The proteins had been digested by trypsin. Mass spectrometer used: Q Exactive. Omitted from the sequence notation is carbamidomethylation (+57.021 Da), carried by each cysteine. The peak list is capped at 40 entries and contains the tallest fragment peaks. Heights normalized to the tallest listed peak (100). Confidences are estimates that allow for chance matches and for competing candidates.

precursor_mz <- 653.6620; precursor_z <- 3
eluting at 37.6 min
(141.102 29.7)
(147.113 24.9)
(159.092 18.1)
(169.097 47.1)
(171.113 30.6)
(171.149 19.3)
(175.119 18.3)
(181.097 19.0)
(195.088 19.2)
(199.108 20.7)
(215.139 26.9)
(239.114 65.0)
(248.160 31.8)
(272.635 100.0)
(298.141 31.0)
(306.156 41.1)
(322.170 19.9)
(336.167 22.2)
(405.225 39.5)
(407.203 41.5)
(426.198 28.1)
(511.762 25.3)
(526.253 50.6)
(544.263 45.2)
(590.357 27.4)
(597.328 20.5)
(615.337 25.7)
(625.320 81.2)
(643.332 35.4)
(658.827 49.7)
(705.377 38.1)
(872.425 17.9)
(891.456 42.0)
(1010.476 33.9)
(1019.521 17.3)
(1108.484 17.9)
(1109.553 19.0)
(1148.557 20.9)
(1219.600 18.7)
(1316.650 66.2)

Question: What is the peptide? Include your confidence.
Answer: HTPAHVPAEQWDTLQTK
Estimated probability: 99%
Other contenders: none close

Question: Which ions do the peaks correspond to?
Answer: int. PA-CO at 141.102; y1 at 147.113; immonium W at 159.092; int. PA at 169.097; int. TP-CO at 171.113; int. TP-H2O at 181.097; int. TP at 199.108; int. TL at 215.139; b2 at 239.114; y2 at 248.160; b5++ at 272.635; int. PAE at 298.141; int. PAH at 306.156; b6++ at 322.170; b3 at 336.167; int. PAHV at 405.225; b4 at 407.203; int. PAEQ at 426.198; b5-H2O at 526.253; b5 at 544.263; a6 at 615.337; b6-H2O at 625.320; b6 at 643.332; y11++ at 658.827; y6 at 705.377; y7 at 891.456; y8 at 1019.521; y9 at 1148.557; y10 at 1219.600; y11 at 1316.650

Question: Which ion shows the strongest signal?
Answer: The peak at m/z 272.635 belongs to b5++, i.e. the first 5 residues (HTPAH), charge 2+.

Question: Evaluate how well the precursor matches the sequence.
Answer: The error is -0.2 ppm relative to the theoretical m/z of 653.6622.

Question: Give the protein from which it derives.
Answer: Decarboxylase, group II (MXAN_6783, Q1CXH3), residues 413 to 429.

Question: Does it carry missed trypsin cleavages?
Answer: Missed cleavages: none.